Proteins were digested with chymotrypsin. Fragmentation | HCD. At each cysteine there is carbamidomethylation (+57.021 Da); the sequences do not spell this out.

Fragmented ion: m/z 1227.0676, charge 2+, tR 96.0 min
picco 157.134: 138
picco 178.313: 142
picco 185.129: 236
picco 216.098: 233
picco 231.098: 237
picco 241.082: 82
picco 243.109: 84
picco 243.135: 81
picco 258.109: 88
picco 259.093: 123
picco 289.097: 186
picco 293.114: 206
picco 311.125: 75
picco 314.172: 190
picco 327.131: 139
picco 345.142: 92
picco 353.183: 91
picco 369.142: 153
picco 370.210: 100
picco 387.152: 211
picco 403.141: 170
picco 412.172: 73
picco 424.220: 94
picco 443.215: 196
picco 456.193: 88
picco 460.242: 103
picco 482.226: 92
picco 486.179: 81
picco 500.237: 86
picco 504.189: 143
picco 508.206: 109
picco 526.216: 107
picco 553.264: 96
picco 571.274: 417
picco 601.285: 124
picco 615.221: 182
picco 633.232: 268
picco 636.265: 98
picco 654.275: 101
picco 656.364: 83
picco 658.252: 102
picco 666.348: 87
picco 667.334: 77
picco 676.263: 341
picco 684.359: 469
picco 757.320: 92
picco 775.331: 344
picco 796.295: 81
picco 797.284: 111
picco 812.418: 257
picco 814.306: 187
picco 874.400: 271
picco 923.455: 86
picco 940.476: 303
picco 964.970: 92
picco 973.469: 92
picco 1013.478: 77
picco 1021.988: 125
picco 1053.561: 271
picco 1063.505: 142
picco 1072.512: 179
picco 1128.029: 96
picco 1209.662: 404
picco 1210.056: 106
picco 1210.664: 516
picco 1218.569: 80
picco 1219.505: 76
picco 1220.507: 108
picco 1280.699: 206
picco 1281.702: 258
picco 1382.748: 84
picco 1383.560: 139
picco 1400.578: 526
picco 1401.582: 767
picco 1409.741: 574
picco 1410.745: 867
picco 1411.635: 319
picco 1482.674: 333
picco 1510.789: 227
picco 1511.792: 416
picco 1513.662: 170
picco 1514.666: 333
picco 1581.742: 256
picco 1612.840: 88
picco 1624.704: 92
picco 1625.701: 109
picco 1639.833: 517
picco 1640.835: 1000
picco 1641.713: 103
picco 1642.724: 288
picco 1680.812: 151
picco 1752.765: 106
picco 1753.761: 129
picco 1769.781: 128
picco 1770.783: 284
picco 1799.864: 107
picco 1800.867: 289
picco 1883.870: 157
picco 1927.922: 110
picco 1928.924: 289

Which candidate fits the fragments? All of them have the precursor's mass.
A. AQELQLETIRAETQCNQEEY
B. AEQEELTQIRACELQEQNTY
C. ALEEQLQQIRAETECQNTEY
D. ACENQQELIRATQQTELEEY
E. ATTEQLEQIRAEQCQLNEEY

Answer: C (ALEEQLQQIRAETECQNTEY).

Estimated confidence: 99%
Fragment annotation: 311.125: y2, 412.172: y3, 526.216: y4, 654.275: y5, 814.306: y6, 1400.578: y11, 1513.662: y12, 1641.713: y13, 1769.781: y14, 185.129: b2, 314.172: b3, 443.215: b4, 571.274: b5, 684.359: b6, 812.418: b7, 940.476: b8, 1053.561: b9, 1209.662: b10, 1280.699: b11, 1409.741: b12, 1510.789: b13, 1639.833: b14, 1799.864: b15, 1927.922: b16, 293.114: y2-H2O, 508.206: y4-H2O, 636.265: y5-H2O, 796.295: y6-H2O, 797.284: y6-NH3, 1383.560: y11-NH3, 1624.704: y13-NH3, 1752.765: y14-NH3, 553.264: b5-H2O, 666.348: b6-H2O, 667.334: b6-NH3, 923.455: b8-NH3, 1063.505: b18-NH3^2+, 1128.029: b19-NH3^2+, 157.134: a2, 656.364: a6, 327.131: int. NTE-H2O, 345.142: int. NTE, 369.142: int. EEQ-H2O, 370.210: int. QLQ, 387.152: int. EEQ, 403.141: int. CQN, 500.237: int. LEEQ, 504.189: int. CQNT, 1210.664: b10 iso1, 1281.702: b11 iso1, 1401.582: y11 iso1, 1410.745: b12 iso1, 1625.701: y13-NH3 iso1, 1640.835: b14 iso1, 1753.761: y14-NH3 iso1